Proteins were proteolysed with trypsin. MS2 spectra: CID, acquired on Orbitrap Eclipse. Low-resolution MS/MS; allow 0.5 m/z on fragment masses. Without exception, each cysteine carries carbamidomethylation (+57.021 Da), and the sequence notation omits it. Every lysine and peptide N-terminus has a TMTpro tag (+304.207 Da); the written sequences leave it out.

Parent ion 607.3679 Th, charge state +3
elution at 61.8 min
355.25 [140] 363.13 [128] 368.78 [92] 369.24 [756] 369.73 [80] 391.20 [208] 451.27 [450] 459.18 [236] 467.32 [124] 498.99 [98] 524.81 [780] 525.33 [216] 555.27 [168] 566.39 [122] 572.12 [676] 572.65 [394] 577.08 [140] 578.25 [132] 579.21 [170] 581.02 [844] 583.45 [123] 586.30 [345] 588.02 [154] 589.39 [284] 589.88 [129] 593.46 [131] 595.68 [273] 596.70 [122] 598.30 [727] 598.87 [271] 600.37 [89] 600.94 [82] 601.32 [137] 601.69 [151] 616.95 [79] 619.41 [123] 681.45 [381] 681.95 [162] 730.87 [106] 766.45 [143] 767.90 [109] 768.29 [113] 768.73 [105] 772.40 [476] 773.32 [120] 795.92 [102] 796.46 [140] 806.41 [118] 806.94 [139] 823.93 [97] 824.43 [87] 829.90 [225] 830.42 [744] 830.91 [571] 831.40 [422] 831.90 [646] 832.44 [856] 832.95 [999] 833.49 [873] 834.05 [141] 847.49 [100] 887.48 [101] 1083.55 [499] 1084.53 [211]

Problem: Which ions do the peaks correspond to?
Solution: 459.18 y4 | 772.40 y7 +LAE | 887.48 y8 +D | 1083.55 y10 +PV | 369.24 b1 2+ +K | 467.32 b3 2+ +PV | 524.81 b4 2+ +D | 616.95 b6 2+ +LA | 681.45 b7 2+ +E | 730.87 b8 2+ +V | 766.45 b9 2+ +A | 601.69 precursor-H2O 3+ | 773.32 y7 isotope | 1084.53 y10 isotope

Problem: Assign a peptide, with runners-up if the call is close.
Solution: KPVDLAEVANR, probability 99%

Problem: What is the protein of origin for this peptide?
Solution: histidine kinase (KY5_5992, A0A291QGS2), residues 266 to 276.

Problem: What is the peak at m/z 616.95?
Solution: That's b6 2+ at m/z 616.95, in other words the first 6 residues (KPVDLA), charge 2+.

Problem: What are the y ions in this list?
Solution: y4, y7, y8 and y10.